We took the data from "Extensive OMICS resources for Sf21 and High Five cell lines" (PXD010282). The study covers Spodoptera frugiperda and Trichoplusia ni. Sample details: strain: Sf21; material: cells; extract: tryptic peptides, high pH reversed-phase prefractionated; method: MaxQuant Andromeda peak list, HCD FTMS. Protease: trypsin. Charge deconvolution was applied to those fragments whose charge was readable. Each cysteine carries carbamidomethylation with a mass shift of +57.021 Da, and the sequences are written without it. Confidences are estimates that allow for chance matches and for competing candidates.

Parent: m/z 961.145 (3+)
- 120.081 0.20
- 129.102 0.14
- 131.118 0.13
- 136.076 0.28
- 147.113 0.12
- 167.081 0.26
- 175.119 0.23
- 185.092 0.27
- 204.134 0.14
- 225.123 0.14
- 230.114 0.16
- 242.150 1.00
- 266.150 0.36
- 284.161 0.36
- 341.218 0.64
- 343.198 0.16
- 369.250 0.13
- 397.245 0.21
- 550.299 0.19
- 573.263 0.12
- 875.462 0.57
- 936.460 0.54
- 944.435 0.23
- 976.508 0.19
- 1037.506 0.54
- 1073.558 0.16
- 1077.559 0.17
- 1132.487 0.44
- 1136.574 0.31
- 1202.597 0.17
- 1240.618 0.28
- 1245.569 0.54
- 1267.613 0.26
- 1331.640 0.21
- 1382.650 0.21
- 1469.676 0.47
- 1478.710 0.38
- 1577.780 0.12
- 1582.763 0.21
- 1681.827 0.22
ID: GMPVHFNYDAIPSVIYTTPEVGW[Trp->Kynurenin]VGK
Confidence in the match: tentative
Observed mass: 2880.413 Da
Peak identities:
- y8, 875.462
- b11, 1245.569
- b10, 1132.487
- internal PSV, 284.161
- internal PSV-H2O, 266.150
- immonium Y, 136.076
- y11, 1240.618
- internal IPSV, 397.245
- immonium F, 120.081
- y9, 976.508
- y5, 550.299
- y10, 1077.559
- y2, 204.134
- y1-H2O, 129.102
- internal PEVGW[Trp->Kynurenin], 573.263
- y1, 147.113